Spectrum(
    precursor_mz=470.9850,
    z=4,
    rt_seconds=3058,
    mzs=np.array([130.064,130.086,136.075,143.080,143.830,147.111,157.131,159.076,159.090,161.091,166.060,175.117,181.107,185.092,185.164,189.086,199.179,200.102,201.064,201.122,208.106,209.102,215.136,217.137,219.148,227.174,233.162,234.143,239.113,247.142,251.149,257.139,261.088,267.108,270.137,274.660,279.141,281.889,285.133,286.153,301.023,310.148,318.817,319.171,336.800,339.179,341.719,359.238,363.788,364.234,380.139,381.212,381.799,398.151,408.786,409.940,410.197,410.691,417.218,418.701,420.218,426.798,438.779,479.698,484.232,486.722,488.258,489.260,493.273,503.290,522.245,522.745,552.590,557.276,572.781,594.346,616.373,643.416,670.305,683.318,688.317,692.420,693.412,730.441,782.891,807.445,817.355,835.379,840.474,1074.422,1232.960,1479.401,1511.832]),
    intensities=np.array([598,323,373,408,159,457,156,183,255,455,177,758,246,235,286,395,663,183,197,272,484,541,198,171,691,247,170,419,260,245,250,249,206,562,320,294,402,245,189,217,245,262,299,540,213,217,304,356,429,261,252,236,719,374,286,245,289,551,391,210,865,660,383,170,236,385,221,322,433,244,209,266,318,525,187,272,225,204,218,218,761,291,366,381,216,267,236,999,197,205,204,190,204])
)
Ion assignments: 175.117: y1 +R | 319.171: y3 +GS | 420.218: y4 +T | 557.276: y5 +H | 279.141: y5^2+ | 688.317: y6 +M | 835.379: y7 +F | 486.722: y8^2+ +H | 522.245: y9^2+ +A | 227.174: b2 +LL | 364.234: b3 +H | 493.273: b4 +E | 247.142: b4^2+ | 270.137: y5-18^2+ | 670.305: y6-18 | 199.179: a2 | 310.148: TAH internal | 417.218: MITA internal | 522.745: y9^2+ iso1
Proposed sequence: LLHEMITAHFMHTGSR (confidence 0.99)
Modifications: none
Chemical formula: C82H129N25O22S2
Calculated mass: 1879.9185 Da
Mass error: -4.1 ppm
Bonds covered: 11 of 15
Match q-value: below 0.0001
Protein: Glutamate synthase [NADPH] large chain (gltB, A0A0K2GHL8)
Location: 1452-1467
Observed mass: 1879.911 Da
Order not fixed by the main ion series: M5-T7, G14-S15

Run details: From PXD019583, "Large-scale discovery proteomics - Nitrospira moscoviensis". Sample organism: Nitrospira moscoviensis. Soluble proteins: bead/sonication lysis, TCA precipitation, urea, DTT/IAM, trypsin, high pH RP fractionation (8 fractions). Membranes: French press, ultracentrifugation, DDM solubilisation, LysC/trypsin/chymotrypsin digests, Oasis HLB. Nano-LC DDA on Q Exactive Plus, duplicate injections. Conditions of this sample: run type: fraction series; strain: M-1; genome: NZ_CP011801.1; material: cells; medium: NOB mineral salts medium with nitrite; setting: membrane bioreactor, steady state; extract: soluble protein fraction, high pH reversed-phase fractionated; fraction: high pH fraction 8. Enzyme: trypsin.